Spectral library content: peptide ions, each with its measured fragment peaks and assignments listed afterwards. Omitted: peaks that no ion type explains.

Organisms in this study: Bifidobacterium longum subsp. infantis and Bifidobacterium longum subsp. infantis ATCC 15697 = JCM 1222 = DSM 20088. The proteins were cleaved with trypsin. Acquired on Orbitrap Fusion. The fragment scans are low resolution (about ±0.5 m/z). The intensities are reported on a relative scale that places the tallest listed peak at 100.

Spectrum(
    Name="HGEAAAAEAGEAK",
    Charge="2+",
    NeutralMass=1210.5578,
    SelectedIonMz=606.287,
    mz_array=[195.07,218.21,306.13,324.13,377.25,395.21,396.25,404.18,438.20,448.23,466.17,467.18,475.27,476.11,537.21,586.29,587.29,597.29,675.38,676.42,719.41,720.30,737.36,738.42,746.42,747.41,808.38,809.39,817.44,818.40,847.32,865.49,888.53,889.47,994.53,1017.59,1065.49,1066.51,1074.59,1075.60],
    intensity_array=[30,21,41,20,8,31,4,7,5,6,34,8,51,8,26,14,15,100,38,6,9,4,51,10,54,17,20,5,57,27,4,8,85,45,98,94,27,17,91,47],
    label=["b2","y2","b3-18","b3","b4-18","b4","b4 isotope","y4","a5","b5-18","b5","b5 isotope","y5","y5 isotope","b6","y6-18","y6-17","parent-18^2+","y7","y7 isotope","b8-18","b8-18 isotope","b8","b8 isotope","y8","y8 isotope","b9","b9 isotope","y9","y9 isotope","b10-18","b10","y10","y10 isotope","b11","y11","b12","b12 isotope","y12","y12 isotope"]
)
Est. probability: 99%

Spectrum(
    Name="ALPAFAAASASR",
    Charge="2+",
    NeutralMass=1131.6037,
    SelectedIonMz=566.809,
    mz_array=[262.19,333.25,420.30,421.30,474.80,491.28,500.30,501.32,557.82,633.43,634.38,642.41,643.41,713.43,714.41,780.46,781.43,800.44,801.47,853.54,854.47,871.49,872.46,948.56,949.56,958.57],
    intensity_array=[4,7,11,2,100,6,5,1,6,6,2,5,2,10,5,4,2,7,3,4,1,3,1,13,6,2],
    label=["y2","y3","y4","y4 isotope","y10^2+","y5","b5","b5 isotope","parent-18^2+","y7","y7 isotope","b7","b7 isotope","b8","b8 isotope","y8","y8 isotope","b9","b9 isotope","b10-18","b10-18 isotope","b10","b10 isotope","y10","y10 isotope","b11"]
)
Est. probability: 99%

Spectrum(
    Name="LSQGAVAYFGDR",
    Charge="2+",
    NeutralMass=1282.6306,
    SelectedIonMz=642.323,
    mz_array=[290.16,311.16,347.20,386.19,429.32,439.27,457.29,458.26,494.31,495.28,528.34,533.30,538.39,542.29,556.38,557.33,585.80,599.38,609.39,627.41,633.37,657.37,658.34,728.43,729.39,772.42,790.47,791.44,827.47,898.53,899.49,919.52,937.52,955.55,956.52,994.54,995.51,1066.57,1067.50,1083.55,1084.55,1109.54],
    intensity_array=[3,4,14,4,3,7,15,3,33,7,5,15,16,40,28,7,9,3,9,18,16,54,18,100,34,6,14,5,62,12,6,4,10,43,21,3,1,3,2,6,3,3],
    label=["y2","b3-18","y3","b4","a5","b5-18","b5","b5 isotope","y4","y4 isotope","a6","y10-18^2+","b6-18","y10^2+","b6","b6 isotope","y11^2+","a7","b7-18","b7","parent-18^2+","y5","y5 isotope","y6","y6 isotope","b8-18","b8","b8 isotope","y7","y8","y8 isotope","b9-18","b9","y9","y9 isotope","b10","b10 isotope","y10-17","y10-17 isotope","y10","y10 isotope","b11"]
)
Est. probability: 99%